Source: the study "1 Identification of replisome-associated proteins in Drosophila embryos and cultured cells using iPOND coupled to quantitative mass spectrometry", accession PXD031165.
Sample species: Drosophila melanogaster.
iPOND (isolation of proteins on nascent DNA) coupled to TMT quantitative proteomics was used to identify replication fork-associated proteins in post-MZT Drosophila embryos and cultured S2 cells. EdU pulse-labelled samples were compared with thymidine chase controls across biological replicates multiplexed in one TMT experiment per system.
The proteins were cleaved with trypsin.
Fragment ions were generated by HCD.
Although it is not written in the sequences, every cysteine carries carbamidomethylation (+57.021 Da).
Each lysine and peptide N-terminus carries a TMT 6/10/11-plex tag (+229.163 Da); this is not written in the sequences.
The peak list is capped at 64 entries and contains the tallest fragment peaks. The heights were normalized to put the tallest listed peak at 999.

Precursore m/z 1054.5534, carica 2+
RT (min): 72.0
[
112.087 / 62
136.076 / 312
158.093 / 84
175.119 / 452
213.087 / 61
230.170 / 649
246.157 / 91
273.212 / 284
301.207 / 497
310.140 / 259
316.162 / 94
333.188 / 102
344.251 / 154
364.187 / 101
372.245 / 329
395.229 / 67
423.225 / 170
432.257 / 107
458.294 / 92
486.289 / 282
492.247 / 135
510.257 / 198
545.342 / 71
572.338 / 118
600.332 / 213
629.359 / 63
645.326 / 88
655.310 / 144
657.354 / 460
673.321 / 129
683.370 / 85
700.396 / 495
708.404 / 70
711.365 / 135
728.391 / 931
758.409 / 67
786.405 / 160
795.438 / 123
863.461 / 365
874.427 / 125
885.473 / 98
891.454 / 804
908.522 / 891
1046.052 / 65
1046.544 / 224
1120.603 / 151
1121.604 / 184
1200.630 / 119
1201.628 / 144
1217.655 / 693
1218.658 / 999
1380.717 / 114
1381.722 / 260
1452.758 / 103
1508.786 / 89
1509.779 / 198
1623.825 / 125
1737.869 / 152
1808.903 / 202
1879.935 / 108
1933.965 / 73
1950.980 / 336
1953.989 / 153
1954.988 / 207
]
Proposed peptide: AANNGAYPPDLSYIVSAR
Match confidence: 99%
Modified residues: only the fixed ones; Matched intensity: 80%; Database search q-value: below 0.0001; Source protein: Cytochrome c1, heme protein, mitochondrial (Cyt-c1, Q9VRL0); Taxon: Drosophila melanogaster; Measured neutral mass: 2107.092 Da
Annotated peaks: y11+i 1218.658, b6 728.391, y8 908.522, b7 891.454, y11 1217.655, whole tag 230.170, b1 301.207, a6 700.396, b5 657.354, y1 175.119, a7 863.461, b2 372.245, immonium Y 136.076, a1 273.212, b3 486.289, int. PPD 310.140, b4 600.332, int. PPDLS 510.257, y10+i 1121.604, int. PPDL 423.225, a2 344.251, y10 1120.603, y11-NH3+i 1201.628, b6-NH3 711.365, int. PPDLSY 673.321, b7-NH3 874.427, y7 795.438, y11-NH3 1200.630, a4 572.338, y12 1380.717, y4 432.257, y3 333.188, int. LSY 364.187, y3-NH3 316.162, a3 458.294, y2 246.157, y14 1508.786, y1-NH3 158.093, y5 545.342, y6 708.404, a5 629.359, immonium R-NH3 112.087, int. PD 213.087